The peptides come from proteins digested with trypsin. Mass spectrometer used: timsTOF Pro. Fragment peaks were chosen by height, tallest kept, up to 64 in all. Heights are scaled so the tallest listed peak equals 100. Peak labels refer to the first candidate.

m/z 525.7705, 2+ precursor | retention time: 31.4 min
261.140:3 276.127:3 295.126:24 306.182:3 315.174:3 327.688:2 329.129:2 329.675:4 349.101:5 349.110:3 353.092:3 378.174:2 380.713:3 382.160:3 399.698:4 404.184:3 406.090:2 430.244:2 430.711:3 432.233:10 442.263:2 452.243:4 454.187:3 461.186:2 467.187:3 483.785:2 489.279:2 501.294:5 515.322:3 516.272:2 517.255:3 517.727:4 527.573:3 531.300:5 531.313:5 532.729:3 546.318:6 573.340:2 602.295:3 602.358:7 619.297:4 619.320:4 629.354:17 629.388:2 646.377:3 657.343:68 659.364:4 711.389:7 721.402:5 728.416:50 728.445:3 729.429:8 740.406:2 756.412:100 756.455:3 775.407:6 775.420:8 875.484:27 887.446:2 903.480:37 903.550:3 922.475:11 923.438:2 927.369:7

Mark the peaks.
y2 at 295.126, y6 at 775.407, y7 at 922.475, b4 at 432.233, b6 at 657.343, b7 at 756.412, b8 at 903.480, b8 2+ at 452.243, a7 at 728.416, a8 at 875.484, prec-NH3 2+ at 517.255

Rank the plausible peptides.
  GAFRPQVFE (confidence 0.99)

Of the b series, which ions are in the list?
b4, b6, b7 and b8.